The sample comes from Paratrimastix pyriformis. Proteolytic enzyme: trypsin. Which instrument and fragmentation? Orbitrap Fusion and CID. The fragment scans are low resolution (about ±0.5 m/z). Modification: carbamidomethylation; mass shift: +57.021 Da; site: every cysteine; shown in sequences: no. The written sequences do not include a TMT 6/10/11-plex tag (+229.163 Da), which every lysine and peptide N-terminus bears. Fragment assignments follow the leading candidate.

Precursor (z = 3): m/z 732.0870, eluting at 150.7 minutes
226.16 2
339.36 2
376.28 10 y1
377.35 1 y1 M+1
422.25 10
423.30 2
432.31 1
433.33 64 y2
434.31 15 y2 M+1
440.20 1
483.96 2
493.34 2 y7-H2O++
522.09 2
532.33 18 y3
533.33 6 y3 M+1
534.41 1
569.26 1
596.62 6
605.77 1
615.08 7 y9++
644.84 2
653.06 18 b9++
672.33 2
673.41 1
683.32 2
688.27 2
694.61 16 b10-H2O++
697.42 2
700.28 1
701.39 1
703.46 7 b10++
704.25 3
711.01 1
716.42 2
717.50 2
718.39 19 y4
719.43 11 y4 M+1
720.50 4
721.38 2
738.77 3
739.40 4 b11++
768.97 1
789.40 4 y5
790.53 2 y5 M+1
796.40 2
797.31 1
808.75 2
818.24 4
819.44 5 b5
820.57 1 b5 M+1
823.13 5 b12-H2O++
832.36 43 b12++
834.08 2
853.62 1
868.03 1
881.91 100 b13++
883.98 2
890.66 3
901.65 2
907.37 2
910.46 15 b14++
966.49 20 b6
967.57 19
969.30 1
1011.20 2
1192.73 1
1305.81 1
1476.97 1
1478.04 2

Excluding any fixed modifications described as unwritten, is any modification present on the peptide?
Negative.

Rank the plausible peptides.
VSQQFFPQLTAWVGK
Reliability: almost certain, 99%

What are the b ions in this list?
b5, b6, b9, b10, b11, b12, b13 and b14.

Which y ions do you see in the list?
y1, y2, y3, y4, y5 and y9.

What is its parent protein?
Spermidine synthase (PAPYR_4153, A0ABQ8UKM0), residues 131 to 145.